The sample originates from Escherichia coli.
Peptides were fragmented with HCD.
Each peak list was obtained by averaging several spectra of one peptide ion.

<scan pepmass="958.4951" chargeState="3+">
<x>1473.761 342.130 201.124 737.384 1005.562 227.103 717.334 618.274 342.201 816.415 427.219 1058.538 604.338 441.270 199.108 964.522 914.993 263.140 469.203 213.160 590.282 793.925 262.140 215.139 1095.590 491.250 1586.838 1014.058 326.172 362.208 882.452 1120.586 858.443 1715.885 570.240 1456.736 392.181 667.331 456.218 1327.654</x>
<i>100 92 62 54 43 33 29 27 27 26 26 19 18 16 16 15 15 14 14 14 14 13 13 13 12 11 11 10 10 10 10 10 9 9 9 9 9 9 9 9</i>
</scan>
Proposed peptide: DLPEDIYVVIEIPAN[+0.9840]ADPIKYEIDK
Estimated probability: 0.90
Protein match: Inorganic pyrophosphatase (ppa, P0A7A9); Position in protein: 11-35; Organism: Escherichia coli; Residues whose order the peaks leave open: D1-L2, E4-D5, I6-A16, P18-K20, Y21-I23, D24-K25
Fragment annotation: y2 262.140 | y5 667.331 | y8 1005.562 | y9 1120.586 | y23(3+) 882.452 | b3 326.172 | b5 570.240 | y13-H2O 1456.736 | a2 201.124 | internal PED 342.130 | internal VIE 342.201 | internal YVV 362.208 | internal DIY 392.181 | internal VVIE 441.270 | internal DIYV 491.250 | internal PEDIY 618.274